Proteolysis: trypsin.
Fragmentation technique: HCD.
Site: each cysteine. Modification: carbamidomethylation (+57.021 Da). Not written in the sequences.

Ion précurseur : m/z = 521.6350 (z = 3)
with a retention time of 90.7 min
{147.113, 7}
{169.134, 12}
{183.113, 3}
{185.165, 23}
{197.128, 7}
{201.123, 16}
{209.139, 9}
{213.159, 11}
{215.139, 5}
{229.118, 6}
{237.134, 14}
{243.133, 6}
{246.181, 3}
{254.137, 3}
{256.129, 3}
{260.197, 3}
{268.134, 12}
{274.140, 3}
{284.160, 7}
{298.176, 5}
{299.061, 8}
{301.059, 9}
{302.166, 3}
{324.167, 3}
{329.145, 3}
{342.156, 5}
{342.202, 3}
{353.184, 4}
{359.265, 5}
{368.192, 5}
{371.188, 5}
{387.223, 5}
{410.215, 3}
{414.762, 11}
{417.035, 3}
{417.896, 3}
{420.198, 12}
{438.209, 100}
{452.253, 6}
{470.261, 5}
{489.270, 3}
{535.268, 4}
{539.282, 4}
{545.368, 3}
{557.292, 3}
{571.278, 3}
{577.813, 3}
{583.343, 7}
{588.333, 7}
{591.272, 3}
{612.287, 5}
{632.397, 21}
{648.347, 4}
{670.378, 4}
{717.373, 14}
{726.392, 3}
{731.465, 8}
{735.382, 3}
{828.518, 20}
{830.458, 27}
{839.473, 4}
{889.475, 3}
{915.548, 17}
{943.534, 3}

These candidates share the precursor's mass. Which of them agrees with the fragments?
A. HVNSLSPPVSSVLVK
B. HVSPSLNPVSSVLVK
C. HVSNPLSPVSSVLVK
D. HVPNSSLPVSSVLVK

Candidate C.

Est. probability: 99%
Fragment assignments: y1 147.113, int. PV-CO 169.134, int. LS-H2O 183.113, int. VL-CO 185.165, int. PV 197.128, int. LS 201.123, a2 209.139, int. VL 213.159, b2 237.134, y2 246.181, int. VSS-H2O 256.129, b5^2 268.134, int. VSS 274.140, int. SPV 284.160, int. PLS 298.176, b3 324.167, y3 359.265, b7^2 368.192, int. SSVL 387.223, a4 410.215, y8^2 414.762, b4-H2O 420.198, b4 438.209, int. PVSSV 470.261, y5 545.368, int. PVSSVL 583.343, y6 632.397, b6 648.347, b7-H2O 717.373, y7 731.465, b7 735.382, y8 828.518, y9 915.548